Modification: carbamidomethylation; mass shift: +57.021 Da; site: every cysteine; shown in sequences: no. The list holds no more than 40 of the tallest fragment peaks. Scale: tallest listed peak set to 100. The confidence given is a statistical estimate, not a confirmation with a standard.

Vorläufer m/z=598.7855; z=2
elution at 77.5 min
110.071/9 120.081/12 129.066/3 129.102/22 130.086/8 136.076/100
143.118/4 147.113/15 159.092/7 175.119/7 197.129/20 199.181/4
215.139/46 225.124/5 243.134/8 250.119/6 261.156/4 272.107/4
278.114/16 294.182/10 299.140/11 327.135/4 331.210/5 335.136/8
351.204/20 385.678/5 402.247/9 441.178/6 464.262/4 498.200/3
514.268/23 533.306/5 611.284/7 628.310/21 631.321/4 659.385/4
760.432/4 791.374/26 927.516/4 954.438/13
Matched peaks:
mz,ion
147.113,y(1)
294.182,y(2)
351.204,y(3)
514.268,y(4)
628.310,y(5)
791.374,y(6)
954.438,y(7)
243.134,b(2)
129.102,y(1)-H2O
130.086,y(1)-NH3
611.284,y(5)-NH3
225.124,b(2)-H2O
215.139,a(2)
250.119,internal-YN-CO
278.114,internal-YN
299.140,internal-YY-CO
327.135,internal-YY
335.136,internal-NYG
441.178,internal-YYN
498.200,internal-YNYG
120.081,imm(F)
136.076,imm(Y)
Assignment: ELYYNYGFK (almost certain)
Elemental formula: C59H77N11O16
Calculated mass: 1195.5550 Da
Precursor mass error: +1.2 ppm
Explained intensity: 79%
Bond coverage: 7 of 8
Taxon: Fusobacterium nucleatum

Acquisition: Organism: Fusobacterium nucleatum subsp. nucleatum ATCC 23726. Sample details: strain: ATCC 23726; material: cells; genome: NZ_CP028109.1. Proteolysis: trypsin. Spectra were acquired by HCD fragmentation; the instrument was Orbitrap Fusion.